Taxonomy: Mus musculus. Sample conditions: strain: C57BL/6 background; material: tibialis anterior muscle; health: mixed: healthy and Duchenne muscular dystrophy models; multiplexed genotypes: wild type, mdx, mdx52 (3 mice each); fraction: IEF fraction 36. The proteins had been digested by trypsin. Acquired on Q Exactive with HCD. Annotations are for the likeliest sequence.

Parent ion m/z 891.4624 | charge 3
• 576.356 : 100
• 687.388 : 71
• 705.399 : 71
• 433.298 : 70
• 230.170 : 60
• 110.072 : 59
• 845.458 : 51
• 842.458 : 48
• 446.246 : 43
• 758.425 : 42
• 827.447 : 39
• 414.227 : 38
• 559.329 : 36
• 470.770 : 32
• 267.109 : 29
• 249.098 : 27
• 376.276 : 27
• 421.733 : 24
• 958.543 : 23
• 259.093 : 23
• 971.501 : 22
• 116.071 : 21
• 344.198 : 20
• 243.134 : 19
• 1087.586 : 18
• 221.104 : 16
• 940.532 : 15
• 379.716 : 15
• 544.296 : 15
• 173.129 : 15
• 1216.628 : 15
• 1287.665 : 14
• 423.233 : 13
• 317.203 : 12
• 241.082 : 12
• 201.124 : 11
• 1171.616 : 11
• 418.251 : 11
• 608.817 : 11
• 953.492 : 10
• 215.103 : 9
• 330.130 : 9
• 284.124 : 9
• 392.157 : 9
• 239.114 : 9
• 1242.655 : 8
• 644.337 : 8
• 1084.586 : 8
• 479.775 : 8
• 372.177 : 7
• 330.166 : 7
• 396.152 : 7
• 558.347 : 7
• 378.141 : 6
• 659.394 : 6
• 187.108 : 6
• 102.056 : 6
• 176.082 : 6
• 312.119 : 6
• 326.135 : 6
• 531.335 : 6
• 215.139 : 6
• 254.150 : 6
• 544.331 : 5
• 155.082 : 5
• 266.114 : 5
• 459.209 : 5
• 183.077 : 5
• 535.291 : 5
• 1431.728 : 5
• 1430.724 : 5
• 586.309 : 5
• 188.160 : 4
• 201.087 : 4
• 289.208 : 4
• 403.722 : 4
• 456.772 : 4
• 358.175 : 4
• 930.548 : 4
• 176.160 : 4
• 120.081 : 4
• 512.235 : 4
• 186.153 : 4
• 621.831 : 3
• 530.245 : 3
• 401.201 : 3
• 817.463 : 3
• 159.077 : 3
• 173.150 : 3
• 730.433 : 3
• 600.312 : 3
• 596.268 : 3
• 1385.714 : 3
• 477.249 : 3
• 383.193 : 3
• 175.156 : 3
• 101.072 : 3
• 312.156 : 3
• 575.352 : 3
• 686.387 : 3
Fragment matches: y3 576.356, b4 687.388, y4 705.399, y2 433.298, intact tag 230.170, Imm-H 110.072, b6 845.458, y5 842.458, b2 446.246, b5 758.425, b6-H2O 827.447, b3 559.329, int(EH) 267.109, int(EH-H2O) 249.098, y1 376.276, y5²⁺ 421.733, b7 958.543, int(EE) 259.093, y6 971.501, y4-H2O²⁺ 344.198, int(EL) 243.134, b8 1087.586, b7-H2O 940.532, int(SL-CO) 173.129, b9 1216.628, b10 1287.665, b1 317.203, int(EE-H2O) 241.082, int(SL) 201.124, y8 1171.616, a2 418.251, y6-H2O 953.492, int(AE(+14.02)) 215.103, int(EEA) 330.130, int(EH-CO) 239.114, y9 1242.655, y7 1084.586, int(LEE) 372.177, int(SLE) 330.166, int(EHE) 396.152, y3-H2O 558.347, int(EHE-H2O) 378.141, a4 659.394, int(AE(+14.02)-CO) 187.108, Imm-E 102.056, int(EEA-H2O) 312.119, a3 531.335, int(EL-CO) 215.139, int(SLEE) 459.209, int(EA-H2O) 183.077, b11 isotope 1431.728, b11 1430.724, y8²⁺ 586.309, int(EA) 201.087, a1 289.208, a7 930.548, y9²⁺ 621.831, int(ASLE) 401.201, a6 817.463, int(AS) 159.077, a5 730.433, y10 1385.714, y6-H2O²⁺ 477.249, Imm-Q 101.072, int(SLE-H2O) 312.156
What it could be:
1) (+229.16)-SELQASLEEAE(+14.02)ASLEHEE(+14.02)GK(+229.16) - very likely
Elemental formula: C108[13C]8H188N26[15N]2O43; Calculated mass: 2671.3594 Da; Explained intensity: 81%; Bonds covered: 19 of 19; From protein: Myosin-4 (Myh4, Q5SX39)